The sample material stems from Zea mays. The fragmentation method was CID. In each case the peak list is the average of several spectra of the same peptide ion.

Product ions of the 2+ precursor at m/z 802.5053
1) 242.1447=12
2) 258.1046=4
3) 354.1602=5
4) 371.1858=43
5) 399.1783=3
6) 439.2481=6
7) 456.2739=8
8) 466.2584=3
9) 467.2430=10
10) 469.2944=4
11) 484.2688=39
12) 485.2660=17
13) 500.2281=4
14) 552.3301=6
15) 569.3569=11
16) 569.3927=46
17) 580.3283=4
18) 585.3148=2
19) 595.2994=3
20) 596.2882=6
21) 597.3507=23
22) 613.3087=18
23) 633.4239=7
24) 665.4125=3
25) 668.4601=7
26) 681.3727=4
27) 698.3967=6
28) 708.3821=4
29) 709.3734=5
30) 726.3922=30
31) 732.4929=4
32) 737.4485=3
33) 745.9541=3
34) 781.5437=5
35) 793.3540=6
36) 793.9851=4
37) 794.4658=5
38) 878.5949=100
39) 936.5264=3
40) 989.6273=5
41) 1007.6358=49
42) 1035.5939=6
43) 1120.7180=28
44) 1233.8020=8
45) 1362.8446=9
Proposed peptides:
  LQELLEPLVPLIVK [firm]
Monoisotopic mass: 1602.9960 Da
Intensity explained: 87%
Residues whose order the peaks leave open: P10-K14
Annotation:
ion	m/z
b2	242.1447
internal QE	258.1046
b3-NH3	354.1602
b3	371.1858
internal EPLV	439.2481
a4	456.2739
b4-H2O	466.2584
b4-NH3	467.2430
b4	484.2688
b4 M+1	485.2660
a5	569.3569
y5	569.3927
b5-NH3	580.3283
b5	597.3507
internal PLVPLI	633.4239
y6	668.4601
a6	698.3967
b6-H2O	708.3821
b6-NH3	709.3734
b6	726.3922
y13²⁺	745.9541
y7	781.5437
prec-NH3²⁺	793.9851
y8	878.5949
b8	936.5264
y9-H2O	989.6273
y9	1007.6358
b9	1035.5939
y10	1120.7180
y11	1233.8020
y12	1362.8446